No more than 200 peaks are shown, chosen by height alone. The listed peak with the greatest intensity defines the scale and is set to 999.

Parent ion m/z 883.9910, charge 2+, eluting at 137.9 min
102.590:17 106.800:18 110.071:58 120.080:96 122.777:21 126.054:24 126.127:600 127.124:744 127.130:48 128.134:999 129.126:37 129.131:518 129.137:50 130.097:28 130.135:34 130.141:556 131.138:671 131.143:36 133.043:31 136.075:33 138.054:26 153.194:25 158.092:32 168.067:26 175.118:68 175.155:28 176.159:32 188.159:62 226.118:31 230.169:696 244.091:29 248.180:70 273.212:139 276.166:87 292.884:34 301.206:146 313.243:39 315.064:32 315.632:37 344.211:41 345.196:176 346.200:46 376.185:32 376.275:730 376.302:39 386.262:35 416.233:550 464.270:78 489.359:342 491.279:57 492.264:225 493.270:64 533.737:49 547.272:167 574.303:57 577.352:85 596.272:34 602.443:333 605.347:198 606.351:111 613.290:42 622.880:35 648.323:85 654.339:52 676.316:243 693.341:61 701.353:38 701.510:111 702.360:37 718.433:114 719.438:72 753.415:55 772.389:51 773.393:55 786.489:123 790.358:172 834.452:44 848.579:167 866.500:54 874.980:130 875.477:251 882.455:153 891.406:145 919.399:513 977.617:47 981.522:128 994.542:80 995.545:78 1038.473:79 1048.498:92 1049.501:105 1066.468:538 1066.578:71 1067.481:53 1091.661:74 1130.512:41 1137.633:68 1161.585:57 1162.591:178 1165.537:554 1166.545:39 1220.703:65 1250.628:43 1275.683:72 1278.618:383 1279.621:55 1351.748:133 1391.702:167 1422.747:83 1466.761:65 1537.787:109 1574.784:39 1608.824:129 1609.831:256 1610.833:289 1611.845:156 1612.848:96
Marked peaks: 128.13 = reporter ion; 127.12 = reporter ion; 376.28 = y(1); 230.17 = cleaved tag; 131.14 = reporter ion; 126.13 = reporter ion; 130.14 = reporter ion; 1165.54 = b(8); 416.23 = b(2); 1066.47 = b(7); 129.13 = reporter ion; 919.40 = b(6); 1278.62 = b(9); 489.36 = y(2); 602.44 = y(3); 875.48 = precursor-NH3 2+; 676.32 = b(4); 790.36 = b(5); 1391.70 = b(10); 547.27 = b(3); 848.58 = y(5); 301.21 = b(1); 891.41 = a(6); 273.21 = a(1); 1351.75 = y(9); 874.98 = precursor-H2O 2+; 701.51 = y(4); 120.08 = imm. F; 648.32 = a(4); 1038.47 = a(7); 1091.66 = y(7); 1220.70 = y(8); 1466.76 = y(10); 1279.62 = b(9) isotope; 1067.48 = b(7) isotope; 129.14 = reporter ion; 127.13 = reporter ion; 977.62 = y(6); 1250.63 = a(9); 1166.55 = b(8) isotope; 129.13 = reporter ion; 131.14 = reporter ion; 130.14 = reporter ion; 376.19 = internal EFV; 244.09 = internal EN
Assignment: (+229.16)-ADMENEFVLIK(+229.16)
Confidence: very strong, 99%
Next best: none
PTMs: a TMT 6/10/11-plex tag on the N-terminus and a TMT 6/10/11-plex tag on K11
Chemical formula: C74[13C]8H133N15[15N]2O23S
Precursor mass error: -0.9 ppm
From protein: Keratin, type II cytoskeletal 8 (KRT8, A0ABI8AMH6)
Protein's organism: Felis catus
Measured neutral mass: 1765.967 Da

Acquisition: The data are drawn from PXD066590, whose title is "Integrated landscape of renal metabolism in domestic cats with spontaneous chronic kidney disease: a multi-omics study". The sample was taken from Felis catus. Tissue bead-beaten in RIPA, spiked with beta-lactoglobulin, reduced, alkylated, acetone precipitated, trypsin/Lys-C digested, TMT 6-plex labelled, pooled, RP and SCX cleaned; nanoLC-MS/MS on Orbitrap Fusion Lumos, three injections per TMT set. Cleavage enzyme: trypsin. Instrument: Orbitrap Fusion Lumos.